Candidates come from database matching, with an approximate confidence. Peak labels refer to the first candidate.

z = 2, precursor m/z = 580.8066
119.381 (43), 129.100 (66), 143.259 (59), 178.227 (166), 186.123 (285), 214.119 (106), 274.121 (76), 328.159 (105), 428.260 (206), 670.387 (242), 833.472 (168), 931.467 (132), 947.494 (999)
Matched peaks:
428.260 y4
670.387 y6
947.494 y8
214.119 b2
328.159 b3
186.123 a2
Shortlist:
* NVNYEIPGVR | 90%
Chemical formula: C51H81N15O16
Matched intensity: 73%
Backbone bonds with an ion: 4 of 9
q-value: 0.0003
Source protein: CDK5RAP3 protein homolog (CG30291, Q95SK3)
Location: 120-129
Neutral mass: 1159.599 Da

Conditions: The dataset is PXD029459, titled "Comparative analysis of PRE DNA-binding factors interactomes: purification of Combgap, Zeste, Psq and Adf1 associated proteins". The specimen is from Drosophila melanogaster. Enzymatic digestion was performed using trypsin. Run on Orbitrap Fusion Lumos.